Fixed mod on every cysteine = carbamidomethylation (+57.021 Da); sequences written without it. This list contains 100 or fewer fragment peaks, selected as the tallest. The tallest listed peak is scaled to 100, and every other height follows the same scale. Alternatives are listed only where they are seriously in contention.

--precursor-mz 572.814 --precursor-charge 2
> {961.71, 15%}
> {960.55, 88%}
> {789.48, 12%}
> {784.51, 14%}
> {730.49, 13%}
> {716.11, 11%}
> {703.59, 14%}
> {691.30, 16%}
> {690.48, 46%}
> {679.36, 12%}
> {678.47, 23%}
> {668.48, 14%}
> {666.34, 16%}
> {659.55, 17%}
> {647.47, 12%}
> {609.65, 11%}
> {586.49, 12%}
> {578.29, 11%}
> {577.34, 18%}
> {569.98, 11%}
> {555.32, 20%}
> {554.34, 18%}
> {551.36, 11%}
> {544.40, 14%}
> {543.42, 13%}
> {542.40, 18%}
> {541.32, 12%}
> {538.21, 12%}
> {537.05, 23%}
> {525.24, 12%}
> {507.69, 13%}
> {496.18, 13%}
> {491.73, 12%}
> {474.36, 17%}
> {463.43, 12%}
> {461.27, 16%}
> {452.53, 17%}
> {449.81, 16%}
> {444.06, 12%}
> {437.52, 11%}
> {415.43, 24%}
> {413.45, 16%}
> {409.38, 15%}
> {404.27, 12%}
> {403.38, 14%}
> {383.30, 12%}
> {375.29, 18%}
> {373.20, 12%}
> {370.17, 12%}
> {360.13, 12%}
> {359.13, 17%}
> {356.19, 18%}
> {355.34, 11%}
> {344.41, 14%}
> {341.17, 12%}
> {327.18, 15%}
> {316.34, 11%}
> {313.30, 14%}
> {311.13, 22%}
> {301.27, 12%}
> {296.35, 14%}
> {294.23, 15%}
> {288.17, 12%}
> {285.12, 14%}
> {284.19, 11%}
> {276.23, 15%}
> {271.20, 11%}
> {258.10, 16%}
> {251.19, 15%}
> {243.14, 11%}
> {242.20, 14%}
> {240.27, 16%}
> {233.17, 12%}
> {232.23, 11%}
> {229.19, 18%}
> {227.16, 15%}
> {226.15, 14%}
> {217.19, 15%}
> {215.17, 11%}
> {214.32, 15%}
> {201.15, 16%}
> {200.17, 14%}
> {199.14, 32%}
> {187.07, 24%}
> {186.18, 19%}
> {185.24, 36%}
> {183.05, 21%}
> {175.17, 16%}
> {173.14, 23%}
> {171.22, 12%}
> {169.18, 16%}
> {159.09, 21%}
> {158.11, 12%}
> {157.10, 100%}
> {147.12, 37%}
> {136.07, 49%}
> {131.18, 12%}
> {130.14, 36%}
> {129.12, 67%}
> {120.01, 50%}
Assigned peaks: y(1) +K at 147.12; y(2) +E at 276.23; y(3) +V at 375.29; y(4) +V at 474.36; y(6) +TD at 690.48; y(7) +V at 789.48; y(9) +GN at 960.55; b(2) +AI at 185.24; b(3) +G at 242.20; b(4) +N at 356.19; y(1)-18 at 129.12; a(2) at 157.10; a(3) at 214.32; y(6) iso1 at 691.30; y(9) iso1 at 961.71
Peptide call: AIGNVTDVVEK
Chance of being right: 0.99
Other possibilities: -
PTMs: none; Matched intensity: 28%; Bonds covered: 8 of 10; From protein: Histidine--tRNA ligase (hisS, P57375); Position in protein: 55-65; Measured neutral mass: 1143.613 Da; Residues the ladder does not order: A1-I2, T6-D7

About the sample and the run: The sample is from Buchnera aphidicola str. APS (Acyrthosiphon pisum). Sample conditions: strain: APS (symbiont of Acyrthosiphon pisum); material: Buchnera cells isolated from pea aphids; host: Acyrthosiphon pisum line LSR1, 4th instar. Proteins were proteolysed with trypsin. Spectra were acquired on Orbitrap Fusion. Low-resolution MS/MS; allow 0.5 m/z on fragment masses.